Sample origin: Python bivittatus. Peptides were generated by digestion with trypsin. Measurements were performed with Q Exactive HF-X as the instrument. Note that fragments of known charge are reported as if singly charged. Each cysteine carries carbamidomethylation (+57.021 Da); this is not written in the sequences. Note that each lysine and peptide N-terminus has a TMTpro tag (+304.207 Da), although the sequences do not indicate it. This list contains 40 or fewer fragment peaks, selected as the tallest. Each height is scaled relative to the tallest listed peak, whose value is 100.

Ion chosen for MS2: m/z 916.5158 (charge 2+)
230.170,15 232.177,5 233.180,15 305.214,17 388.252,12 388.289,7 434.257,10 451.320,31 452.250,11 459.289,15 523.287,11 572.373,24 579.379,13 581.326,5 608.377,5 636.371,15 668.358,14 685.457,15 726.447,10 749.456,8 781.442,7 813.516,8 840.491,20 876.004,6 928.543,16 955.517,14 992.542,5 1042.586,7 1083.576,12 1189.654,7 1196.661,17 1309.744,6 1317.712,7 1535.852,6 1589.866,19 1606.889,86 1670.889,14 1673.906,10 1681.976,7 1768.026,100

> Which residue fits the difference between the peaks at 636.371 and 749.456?
gap=113.085; residue=leucine or isoleucine (L/I); residue mass=113.084

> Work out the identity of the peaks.
451.320: y1+ +K
579.379: y2+ +Q
726.447: y3+ +F
840.491: y4+ +N
955.517: y5+ +D
1083.576: y6+ +Q
1196.661: y7+ +L
1309.744: y8+ +I
452.250: b1+ +M[+15.9949]
523.287: b2+ +A
636.371: b3+ +I
749.456: b4+ +L
992.542: b6+ +QD
459.289: b2-CH4SO+
572.373: b3-CH4SO+
685.457: b4-CH4SO+
813.516: b5-CH4SO+
928.543: b6-CH4SO+
1042.586: b7-CH4SO+
1189.654: b8-CH4SO+
1317.712: b9-CH4SO+
608.377: a3+
305.214: tag ion

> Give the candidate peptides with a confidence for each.
M[+15.9949]AILQDNFQK - almost certain

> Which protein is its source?
V-type proton ATPase subunit G (ATP6V1G1, A0A9F2RFE2), residues 81 to 90.

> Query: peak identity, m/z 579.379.
The ion at m/z 579.379 is y2+, corresponding to the last 2 residues (QK), charge 1+.

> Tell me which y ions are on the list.
y1, y2, y3, y4, y5, y6, y7 and y8.